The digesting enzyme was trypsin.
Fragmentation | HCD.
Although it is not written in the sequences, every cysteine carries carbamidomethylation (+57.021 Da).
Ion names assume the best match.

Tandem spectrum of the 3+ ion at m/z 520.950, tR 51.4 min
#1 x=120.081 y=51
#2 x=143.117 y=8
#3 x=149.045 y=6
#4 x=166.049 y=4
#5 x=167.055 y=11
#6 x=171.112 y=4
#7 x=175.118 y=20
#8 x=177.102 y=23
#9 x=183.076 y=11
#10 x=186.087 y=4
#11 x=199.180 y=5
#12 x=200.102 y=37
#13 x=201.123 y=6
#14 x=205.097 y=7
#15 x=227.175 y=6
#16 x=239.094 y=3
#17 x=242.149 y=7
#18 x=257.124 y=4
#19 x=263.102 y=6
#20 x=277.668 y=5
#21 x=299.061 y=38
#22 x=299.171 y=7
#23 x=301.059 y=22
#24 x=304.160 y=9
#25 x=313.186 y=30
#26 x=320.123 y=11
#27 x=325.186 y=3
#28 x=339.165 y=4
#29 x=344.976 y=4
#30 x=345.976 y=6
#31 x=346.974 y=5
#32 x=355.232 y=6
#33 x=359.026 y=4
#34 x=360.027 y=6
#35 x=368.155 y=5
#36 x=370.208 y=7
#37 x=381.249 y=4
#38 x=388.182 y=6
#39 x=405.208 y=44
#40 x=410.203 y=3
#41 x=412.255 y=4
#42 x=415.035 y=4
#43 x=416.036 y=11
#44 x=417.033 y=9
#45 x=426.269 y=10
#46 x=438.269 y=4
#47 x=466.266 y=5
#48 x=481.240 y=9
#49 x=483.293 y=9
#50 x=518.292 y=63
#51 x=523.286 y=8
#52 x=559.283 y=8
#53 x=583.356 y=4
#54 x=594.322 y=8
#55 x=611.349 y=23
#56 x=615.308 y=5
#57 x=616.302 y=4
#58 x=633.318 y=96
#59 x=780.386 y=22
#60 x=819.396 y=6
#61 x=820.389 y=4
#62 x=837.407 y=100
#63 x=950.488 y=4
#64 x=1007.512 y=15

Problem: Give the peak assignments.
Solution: y1 +R 175.12; y2 +E 304.16; y3 +T 405.21; y4 +L 518.29; y5 +N[Deamidated] 633.32; y6 +F 780.39; y7 +G 837.41; y8 +L 950.49; y9 +G 1007.51; b2 +AQ 200.10; b3 +L 313.19; b4 +L 426.27; b6 +QG 611.35; y3-NH3 388.18; y5-H2O 615.31; y7-H2O 819.40; y7-H2O++ 410.20; y10-H2O++ 559.28; b2-NH3 183.08; b6-NH3 594.32; a6 583.36; internal GL-CO 143.12; internal GL 171.11; internal GF-CO 177.10; internal QG 186.09; internal LL-CO 199.18; internal GF 205.10; internal LL 227.18; internal QL 242.15; internal FN[Deamidated] 263.10; internal LQG 299.17; internal GFN[Deamidated] 320.12; internal QLL 355.23; internal LLQG 412.26; internal QLLQ 483.29; immonium F 120.08

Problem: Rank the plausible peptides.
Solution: AQLLQGLGFN[Deamidated]LTER
Chance of being right: 99%

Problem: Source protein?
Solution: Corticosteroid-binding globulin (SERPINA6, P08185), residues 87 to 100.

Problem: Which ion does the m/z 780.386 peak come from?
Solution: At m/z 780.386 the ion is y6, which denotes the last 6 residues (FNLTER), charge 1+.

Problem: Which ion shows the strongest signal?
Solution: m/z 837.407: y7, the last 7 residues (GFNLTER), charge 1+.